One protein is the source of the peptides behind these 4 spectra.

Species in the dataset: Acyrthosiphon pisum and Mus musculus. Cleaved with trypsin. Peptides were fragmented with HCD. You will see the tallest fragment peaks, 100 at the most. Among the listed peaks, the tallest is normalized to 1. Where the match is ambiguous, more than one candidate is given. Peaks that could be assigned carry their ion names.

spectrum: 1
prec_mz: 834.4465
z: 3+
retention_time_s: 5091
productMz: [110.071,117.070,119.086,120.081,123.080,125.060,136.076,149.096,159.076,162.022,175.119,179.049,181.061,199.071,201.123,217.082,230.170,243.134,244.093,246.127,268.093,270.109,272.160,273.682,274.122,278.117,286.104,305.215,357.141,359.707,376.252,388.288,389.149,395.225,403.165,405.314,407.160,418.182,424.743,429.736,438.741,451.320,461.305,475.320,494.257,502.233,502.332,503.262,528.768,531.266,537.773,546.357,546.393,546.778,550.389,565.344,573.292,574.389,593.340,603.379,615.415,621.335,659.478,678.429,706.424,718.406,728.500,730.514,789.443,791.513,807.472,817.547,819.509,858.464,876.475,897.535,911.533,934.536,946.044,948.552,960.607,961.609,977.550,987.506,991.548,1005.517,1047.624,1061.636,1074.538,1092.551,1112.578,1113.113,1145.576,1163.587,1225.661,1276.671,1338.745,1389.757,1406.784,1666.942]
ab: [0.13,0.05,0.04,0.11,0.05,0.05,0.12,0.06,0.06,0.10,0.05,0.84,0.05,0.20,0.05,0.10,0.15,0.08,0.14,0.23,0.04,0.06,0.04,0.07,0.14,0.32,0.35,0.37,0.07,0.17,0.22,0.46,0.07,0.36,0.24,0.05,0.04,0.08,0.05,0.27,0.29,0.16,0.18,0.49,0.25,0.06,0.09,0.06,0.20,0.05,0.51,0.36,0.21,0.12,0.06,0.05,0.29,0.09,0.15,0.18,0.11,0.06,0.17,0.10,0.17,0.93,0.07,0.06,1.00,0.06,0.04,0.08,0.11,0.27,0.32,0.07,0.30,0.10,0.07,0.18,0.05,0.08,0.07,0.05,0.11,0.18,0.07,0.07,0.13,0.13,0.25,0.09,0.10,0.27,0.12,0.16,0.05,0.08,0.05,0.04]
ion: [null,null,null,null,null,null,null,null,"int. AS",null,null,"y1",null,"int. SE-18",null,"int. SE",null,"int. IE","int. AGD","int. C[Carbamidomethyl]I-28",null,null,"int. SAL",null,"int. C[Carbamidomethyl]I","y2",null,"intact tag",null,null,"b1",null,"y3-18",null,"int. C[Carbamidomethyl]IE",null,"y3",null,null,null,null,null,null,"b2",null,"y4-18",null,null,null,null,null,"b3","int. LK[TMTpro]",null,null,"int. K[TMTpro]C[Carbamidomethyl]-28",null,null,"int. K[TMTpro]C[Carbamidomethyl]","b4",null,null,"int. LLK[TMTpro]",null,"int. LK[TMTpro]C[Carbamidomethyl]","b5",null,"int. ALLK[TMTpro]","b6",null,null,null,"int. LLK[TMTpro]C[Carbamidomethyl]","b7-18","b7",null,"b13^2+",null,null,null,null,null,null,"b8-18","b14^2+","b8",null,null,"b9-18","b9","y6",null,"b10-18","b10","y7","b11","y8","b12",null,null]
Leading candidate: [TMTpro]-AVAGDASESALLK[TMTpro]C[Carbamidomethyl]IEVC[Carbamidomethyl] (0.99)

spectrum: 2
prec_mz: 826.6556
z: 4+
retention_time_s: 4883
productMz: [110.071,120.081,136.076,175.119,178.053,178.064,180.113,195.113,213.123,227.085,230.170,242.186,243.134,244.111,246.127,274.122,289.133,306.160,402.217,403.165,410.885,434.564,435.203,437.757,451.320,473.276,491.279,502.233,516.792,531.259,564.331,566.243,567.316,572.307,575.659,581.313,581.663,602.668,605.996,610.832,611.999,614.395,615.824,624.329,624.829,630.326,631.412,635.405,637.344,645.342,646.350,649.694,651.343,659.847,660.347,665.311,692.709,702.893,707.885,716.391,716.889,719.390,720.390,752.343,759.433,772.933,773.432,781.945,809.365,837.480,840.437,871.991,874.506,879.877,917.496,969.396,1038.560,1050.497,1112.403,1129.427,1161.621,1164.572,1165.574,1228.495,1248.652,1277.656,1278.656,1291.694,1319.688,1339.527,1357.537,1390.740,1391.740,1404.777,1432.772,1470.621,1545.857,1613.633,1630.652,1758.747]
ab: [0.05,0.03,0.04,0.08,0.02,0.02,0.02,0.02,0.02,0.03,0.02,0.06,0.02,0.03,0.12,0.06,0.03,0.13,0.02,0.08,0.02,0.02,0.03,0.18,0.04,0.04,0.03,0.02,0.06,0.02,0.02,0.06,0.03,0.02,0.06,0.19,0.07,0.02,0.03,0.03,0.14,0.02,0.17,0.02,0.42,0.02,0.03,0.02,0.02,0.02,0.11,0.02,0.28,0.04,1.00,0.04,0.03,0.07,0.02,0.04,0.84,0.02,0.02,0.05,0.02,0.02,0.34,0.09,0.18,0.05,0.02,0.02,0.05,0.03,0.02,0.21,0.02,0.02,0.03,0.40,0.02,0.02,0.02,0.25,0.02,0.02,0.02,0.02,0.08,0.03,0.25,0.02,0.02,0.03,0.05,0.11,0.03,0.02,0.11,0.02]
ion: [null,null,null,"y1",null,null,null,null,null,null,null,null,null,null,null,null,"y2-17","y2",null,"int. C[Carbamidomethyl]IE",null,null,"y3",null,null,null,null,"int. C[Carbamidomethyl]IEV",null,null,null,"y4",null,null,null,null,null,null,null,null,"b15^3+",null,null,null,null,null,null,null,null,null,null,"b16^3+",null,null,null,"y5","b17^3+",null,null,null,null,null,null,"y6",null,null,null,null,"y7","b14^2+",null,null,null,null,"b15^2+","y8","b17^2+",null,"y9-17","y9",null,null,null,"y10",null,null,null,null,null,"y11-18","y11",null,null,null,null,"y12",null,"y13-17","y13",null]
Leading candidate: RAVAGDASESALLK[TMTpro]C[Carbamidomethyl]IEVC[Carbamidomethyl]C[Carbamidomethyl]GSVMEMR (0.99)

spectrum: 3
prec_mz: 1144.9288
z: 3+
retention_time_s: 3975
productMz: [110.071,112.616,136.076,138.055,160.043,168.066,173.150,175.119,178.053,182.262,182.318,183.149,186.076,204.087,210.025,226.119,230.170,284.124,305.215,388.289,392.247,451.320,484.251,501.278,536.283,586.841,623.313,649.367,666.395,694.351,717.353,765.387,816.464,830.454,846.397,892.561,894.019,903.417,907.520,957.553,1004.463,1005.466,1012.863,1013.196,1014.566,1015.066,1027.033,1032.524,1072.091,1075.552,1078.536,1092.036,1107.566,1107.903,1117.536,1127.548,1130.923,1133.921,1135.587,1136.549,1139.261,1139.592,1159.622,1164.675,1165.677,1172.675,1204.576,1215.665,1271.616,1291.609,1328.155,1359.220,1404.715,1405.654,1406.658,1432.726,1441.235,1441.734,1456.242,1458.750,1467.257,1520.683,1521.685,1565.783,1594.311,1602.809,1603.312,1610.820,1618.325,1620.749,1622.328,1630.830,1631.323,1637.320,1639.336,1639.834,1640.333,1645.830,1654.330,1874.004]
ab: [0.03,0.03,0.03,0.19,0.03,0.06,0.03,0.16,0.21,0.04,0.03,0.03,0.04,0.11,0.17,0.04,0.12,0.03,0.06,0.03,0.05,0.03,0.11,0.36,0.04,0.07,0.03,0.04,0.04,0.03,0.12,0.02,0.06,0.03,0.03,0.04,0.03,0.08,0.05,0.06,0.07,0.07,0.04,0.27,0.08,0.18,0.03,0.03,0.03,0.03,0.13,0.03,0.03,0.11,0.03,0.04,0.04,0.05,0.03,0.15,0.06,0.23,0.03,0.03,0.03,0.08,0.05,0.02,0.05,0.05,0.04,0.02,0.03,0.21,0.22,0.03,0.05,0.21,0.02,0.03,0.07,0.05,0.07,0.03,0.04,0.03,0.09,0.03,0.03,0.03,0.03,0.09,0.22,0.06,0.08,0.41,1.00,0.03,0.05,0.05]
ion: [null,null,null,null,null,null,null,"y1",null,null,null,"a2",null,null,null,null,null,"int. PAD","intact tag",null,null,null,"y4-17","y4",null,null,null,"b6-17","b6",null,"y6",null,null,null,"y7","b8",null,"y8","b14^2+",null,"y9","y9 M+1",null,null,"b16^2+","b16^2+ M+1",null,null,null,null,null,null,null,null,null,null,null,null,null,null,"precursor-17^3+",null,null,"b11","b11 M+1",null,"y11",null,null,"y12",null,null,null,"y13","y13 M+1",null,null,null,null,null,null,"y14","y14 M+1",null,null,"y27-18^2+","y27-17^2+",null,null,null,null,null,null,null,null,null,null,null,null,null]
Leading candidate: IPADLRIISANGC[Carbamidomethyl]K[TMTpro]VDNSSLTGESEPQTR (0.99)

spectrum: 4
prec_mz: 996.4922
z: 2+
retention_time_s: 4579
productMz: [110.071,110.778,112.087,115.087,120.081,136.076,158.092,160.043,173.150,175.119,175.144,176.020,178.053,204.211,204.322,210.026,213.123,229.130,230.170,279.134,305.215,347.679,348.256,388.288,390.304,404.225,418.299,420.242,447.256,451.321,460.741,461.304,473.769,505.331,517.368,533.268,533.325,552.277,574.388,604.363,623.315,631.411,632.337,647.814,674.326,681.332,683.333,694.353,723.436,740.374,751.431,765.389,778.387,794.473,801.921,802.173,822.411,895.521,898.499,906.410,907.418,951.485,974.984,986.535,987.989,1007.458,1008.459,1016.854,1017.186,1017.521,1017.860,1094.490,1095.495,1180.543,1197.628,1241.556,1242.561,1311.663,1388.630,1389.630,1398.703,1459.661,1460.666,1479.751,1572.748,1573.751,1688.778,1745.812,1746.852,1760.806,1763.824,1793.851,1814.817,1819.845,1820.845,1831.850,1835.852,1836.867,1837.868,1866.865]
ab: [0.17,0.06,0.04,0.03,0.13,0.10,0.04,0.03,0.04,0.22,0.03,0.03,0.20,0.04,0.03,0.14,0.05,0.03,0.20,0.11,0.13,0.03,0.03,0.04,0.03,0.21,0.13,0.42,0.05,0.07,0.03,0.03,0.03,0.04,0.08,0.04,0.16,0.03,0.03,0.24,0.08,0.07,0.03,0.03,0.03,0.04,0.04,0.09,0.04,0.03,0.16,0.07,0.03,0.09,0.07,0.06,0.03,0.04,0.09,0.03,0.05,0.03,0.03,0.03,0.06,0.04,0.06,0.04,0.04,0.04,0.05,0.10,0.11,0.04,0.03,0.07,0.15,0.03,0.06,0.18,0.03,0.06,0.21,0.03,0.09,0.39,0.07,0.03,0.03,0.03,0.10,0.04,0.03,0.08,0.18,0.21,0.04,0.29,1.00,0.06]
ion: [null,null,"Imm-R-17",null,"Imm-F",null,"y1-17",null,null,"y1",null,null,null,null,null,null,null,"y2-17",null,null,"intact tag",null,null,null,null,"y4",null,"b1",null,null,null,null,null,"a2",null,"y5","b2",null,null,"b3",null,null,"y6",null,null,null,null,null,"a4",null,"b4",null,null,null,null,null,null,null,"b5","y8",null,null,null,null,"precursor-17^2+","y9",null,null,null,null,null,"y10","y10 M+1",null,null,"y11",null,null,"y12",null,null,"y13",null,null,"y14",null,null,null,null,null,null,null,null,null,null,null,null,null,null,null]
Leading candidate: [TMTpro]-N[Deamidated]IAFFSTNC[Carbamidomethyl]VEGTAR (0.99)

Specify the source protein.
Sodium/potassium-transporting ATPase subunit alpha-1 (Atp1a1, Q8VDN2, Mus musculus).

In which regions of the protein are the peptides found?
IPADLRIISANGCKVDNSSLTGESEPQTR (199-227), NIAFFSTNCVEGTAR (241-255), RAVAGDASESALLKCIEVCCGSVMEMR (445-471), AVAGDASESALLKCIEVC (446-463).

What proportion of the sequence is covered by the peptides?
Covered: 71 of 1023 residues = 7%.